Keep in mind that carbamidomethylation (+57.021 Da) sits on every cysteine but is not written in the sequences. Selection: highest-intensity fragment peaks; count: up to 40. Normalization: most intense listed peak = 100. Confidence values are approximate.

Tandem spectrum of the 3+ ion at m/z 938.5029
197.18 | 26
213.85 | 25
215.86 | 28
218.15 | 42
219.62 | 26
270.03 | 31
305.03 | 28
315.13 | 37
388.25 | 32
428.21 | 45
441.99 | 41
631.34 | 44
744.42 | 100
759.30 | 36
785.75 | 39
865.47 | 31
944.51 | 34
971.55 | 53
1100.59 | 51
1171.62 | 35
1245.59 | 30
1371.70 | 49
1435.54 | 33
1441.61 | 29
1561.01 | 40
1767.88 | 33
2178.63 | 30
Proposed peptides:
* LLEEQFALLQGTVAEAENIIQDAVAK	90%
Chemical formula: C125H205N31O42
Calculated monoisotopic mass: 2812.4858 Da
Share of listed intensity explained: 51%
Cleavages seen: 9 of 25
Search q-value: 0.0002
From protein: Huntingtin-interacting protein 1-related protein (HIP1R, A0A671UVC0)
Peak assignments: {"y2": 218.15, "AEN internal": 315.13, "y4": 388.25, "AENI internal": 428.21, "y6": 631.34, "y7": 744.42, "b8": 944.51, "y9": 971.55, "y10": 1100.59, "y11": 1171.62, "y13": 1371.70}

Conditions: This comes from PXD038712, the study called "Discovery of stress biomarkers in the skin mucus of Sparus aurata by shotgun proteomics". Sample from Sparus aurata. Sample conditions: material: skin mucus; treatment: hypoxia. The digest was prepared with trypsin. Acquisition was done on Q Exactive.